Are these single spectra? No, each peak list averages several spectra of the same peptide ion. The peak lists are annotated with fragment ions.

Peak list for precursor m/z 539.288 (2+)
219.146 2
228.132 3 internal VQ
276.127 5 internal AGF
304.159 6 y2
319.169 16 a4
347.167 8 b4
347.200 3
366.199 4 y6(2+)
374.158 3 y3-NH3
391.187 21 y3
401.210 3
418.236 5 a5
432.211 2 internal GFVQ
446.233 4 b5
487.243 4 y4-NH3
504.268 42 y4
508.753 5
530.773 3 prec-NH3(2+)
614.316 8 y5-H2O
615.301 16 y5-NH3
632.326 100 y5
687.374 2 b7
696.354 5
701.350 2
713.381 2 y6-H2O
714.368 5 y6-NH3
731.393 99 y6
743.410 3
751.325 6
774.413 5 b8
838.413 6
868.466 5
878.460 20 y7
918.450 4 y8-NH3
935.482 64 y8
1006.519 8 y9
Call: AAGFVQLSER (99%)
PTMs: none; Elemental formula: C47H76N14O15; Monoisotopic mass: 1076.5615 Da; Matched intensity: 92%; Backbone bonds with an ion: 8 of 9; Order not fixed by the main ion series: E9-R10

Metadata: Species: Zea mays. The experiment used CID for fragmentation.